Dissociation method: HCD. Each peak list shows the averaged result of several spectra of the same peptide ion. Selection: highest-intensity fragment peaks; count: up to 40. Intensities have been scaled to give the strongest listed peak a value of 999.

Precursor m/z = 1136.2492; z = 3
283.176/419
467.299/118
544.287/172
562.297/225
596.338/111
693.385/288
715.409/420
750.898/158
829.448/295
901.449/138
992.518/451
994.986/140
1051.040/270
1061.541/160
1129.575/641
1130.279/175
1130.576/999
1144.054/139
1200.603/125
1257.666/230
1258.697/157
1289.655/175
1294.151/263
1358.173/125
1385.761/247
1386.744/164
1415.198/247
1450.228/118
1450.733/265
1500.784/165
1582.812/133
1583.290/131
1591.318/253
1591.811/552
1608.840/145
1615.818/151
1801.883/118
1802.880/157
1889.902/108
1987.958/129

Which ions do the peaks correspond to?
y6	715.409
y7	829.448
y8	992.518
y9	1129.575
y10	1257.666
y11	1385.761
y11 2+	693.385
y12	1500.784
y12 2+	750.898
y13	1615.818
y14	1801.883
y14 2+	901.449
y15	1987.958
y16 2+	1051.040
y18 2+	1144.054
y19 2+	1200.603
y21 2+	1358.173
y23 2+	1450.228
y26 2+	1591.318
b11 2+	596.338
b21 2+	1289.655
y26-NH3 2+	1582.812
b6-NH3	562.297
b16-NH3	1889.902
prec-NH3 3+	1130.576
internal PGK	283.176
internal PGKAL	467.299
y11 isotope	1386.744
y23 2+ isotope	1450.733
y26-NH3 2+ isotope	1583.290
y26 2+ isotope	1591.811
y14 isotope	1802.880

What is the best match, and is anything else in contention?
QPPGKALEWLADIWWDDKKHYNPSLKDR
Est. probability: 0.99

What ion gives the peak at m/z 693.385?
At m/z 693.385 the ion is y11 2+, which denotes the last 11 residues (KKHYNPSLKDR), charge 2+.

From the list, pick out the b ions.
b11 and b21.